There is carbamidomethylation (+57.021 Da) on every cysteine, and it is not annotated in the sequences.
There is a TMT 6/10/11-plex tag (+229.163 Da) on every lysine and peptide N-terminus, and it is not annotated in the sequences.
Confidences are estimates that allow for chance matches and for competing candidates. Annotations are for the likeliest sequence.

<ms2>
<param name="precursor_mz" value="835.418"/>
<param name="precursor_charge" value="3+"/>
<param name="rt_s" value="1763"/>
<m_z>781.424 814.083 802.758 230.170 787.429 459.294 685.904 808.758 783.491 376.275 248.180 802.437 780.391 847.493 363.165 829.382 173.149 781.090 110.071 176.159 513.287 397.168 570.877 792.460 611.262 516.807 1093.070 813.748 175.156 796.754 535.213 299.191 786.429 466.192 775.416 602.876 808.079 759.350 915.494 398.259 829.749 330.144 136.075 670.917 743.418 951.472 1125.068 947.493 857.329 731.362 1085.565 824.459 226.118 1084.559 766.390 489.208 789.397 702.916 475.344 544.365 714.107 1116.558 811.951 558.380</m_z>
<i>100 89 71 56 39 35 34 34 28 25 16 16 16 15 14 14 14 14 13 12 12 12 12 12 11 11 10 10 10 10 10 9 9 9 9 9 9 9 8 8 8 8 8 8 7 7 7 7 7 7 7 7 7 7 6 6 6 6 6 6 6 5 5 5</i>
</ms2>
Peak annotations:
| m/z | ion |
|---|---|
| 376.275 | y1 +K |
| 475.344 | y2 +V |
| 847.493 | y5 +PQM[+15.9949] |
| 602.876 | y6^2+ +K |
| 702.916 | y8^2+ +AE |
| 824.459 | y10^2+ +NE |
| 947.493 | y12^2+ +MD |
| 397.168 | b1 +S[+79.9663] |
| 611.262 | b3 +VD |
| 857.329 | b5 +MD |
| 829.382 | b10^2+ |
| 558.380 | y3-64 |
| 783.491 | y5-64 |
| 570.877 | y6-64^2+ |
| 670.917 | y8-64^2+ |
| 792.460 | y10-64^2+ |
| 915.494 | y12-64^2+ |
| 398.259 | b2-98 |
| 513.287 | b3-98 |
| 759.350 | b5-98 |
| 780.391 | b10-98^2+ |
| 802.758 | precursor-98^3+ |
| 814.083 | precursor-64^3+ |
| 230.170 | whole tag |
Rank 1: S[+79.9663]VDMDNEAEKPQM[+15.9949]VK (99%)
PTMs: phosphorylation on S1 and oxidation on M13
Molecular formula: C94[13C]12H178N22[15N]3O37PS2
Theoretical neutral mass: 2503.2308 Da
Explained intensity: 45%
Bonds covered: 8 of 14
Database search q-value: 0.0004
From protein: SH3 domain-containing kinase-binding protein 1 isoform X1 (sh3kbp1, A0AC58IRQ0)
Location: 241-255
Organism: Danio rerio
Measured neutral mass: 2503.232 Da
Order not fixed by the main ion series: V2-D3, M4-D5, N6-E7, A8-E9, P11-M13

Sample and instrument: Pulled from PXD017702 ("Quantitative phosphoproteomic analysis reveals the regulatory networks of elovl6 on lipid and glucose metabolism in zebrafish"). Taxon: Danio rerio. Sample conditions: material: liver; extract: IMAC phosphopeptide enrichment; tmt mix: wild type and elovl6 knockout livers. Proteolysis was carried out with trypsin. Mass spectrometer Q Exactive Plus, fragmentation HCD.